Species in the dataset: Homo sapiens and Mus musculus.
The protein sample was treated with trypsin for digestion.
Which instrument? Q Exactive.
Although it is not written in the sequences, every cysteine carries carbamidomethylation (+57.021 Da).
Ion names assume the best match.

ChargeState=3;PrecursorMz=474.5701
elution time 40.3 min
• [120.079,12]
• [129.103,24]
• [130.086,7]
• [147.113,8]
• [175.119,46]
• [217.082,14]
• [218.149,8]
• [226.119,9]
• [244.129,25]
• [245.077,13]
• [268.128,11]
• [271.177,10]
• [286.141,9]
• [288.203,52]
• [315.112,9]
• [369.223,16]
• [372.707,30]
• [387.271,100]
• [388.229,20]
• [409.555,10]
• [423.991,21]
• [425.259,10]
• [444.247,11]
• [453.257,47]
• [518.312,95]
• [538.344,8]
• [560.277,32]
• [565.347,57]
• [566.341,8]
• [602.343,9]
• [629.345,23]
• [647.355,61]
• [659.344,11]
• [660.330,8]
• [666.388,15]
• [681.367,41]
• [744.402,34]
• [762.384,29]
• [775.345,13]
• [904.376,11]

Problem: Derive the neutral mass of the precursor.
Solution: 1420.688 Da, found by subtracting 1.00728 from the m/z and multiplying the difference by 3.

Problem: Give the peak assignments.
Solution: 387.271 y3, 518.312 y4, 647.355 y5, 288.203 y2, 175.119 y1, 762.384 y6, 244.129 b2, 629.345 y5-H2O, 217.082 internal SE, 775.345 b7, 245.077 internal ED, 444.247 b4, 271.177 y2-NH3, 226.119 b2-H2O

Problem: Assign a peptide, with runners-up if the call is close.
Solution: KDSISEDEMVLR
Chance of being right: 0.99
Competing matches: n/a

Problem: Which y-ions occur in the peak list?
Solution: y1, y2, y3, y4, y5 and y6.

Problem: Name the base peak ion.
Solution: Peak m/z 387.271 -> y3: the last 3 residues (VLR), charge 1+.

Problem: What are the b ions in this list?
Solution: b2, b4 and b7.

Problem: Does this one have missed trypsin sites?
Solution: It contains 1, located after K1.